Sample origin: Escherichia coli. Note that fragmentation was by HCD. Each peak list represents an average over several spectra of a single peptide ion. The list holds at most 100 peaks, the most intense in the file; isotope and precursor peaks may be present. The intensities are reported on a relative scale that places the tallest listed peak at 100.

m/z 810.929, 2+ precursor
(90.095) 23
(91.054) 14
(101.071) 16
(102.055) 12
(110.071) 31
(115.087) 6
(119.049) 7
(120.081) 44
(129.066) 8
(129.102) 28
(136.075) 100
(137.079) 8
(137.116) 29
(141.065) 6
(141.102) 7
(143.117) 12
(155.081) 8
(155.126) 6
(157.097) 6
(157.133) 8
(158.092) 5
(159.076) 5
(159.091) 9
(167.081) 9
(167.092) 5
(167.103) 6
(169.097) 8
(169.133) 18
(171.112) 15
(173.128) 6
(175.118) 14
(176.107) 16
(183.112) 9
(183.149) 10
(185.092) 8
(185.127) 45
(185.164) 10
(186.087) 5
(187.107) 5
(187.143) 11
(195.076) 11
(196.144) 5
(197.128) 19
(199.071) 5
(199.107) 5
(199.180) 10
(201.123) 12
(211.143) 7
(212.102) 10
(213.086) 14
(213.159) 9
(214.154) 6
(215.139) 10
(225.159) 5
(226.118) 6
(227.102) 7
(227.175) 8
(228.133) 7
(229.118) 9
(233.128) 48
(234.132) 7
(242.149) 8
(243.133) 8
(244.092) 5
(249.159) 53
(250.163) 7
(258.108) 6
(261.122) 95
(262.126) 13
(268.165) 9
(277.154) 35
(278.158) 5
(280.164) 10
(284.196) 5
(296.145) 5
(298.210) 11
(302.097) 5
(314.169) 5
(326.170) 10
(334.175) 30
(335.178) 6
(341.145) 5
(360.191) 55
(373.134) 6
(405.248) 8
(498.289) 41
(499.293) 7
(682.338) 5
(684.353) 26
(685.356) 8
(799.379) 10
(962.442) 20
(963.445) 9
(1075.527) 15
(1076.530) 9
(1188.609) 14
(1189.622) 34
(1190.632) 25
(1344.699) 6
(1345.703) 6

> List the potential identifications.
YLGVLLYDADAIER(+10)
Match confidence: near certain

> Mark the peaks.
102.06 (imm. E) | 136.08 (imm. Y) | 137.08 (imm. Y M+1) | 185.13 (y1) | 249.16 (a2) | 250.16 (a2 M+1) | 258.11 (int. ADA) | 277.15 (b2) | 278.16 (b2 M+1) | 302.10 (int. DAD) | 314.17 (y2) | 334.18 (b3) | 335.18 (b3 M+1) | 373.13 (int. DADA) | 498.29 (y4) | 499.29 (y4 M+1) | 684.35 (y6) | 685.36 (y6 M+1) | 799.38 (y7) | 962.44 (y8) | 963.45 (y8 M+1) | 1075.53 (y9) | 1076.53 (y9 M+1) | 1188.61 (y10) | 1344.70 (y12) | 1345.70 (y12 M+1)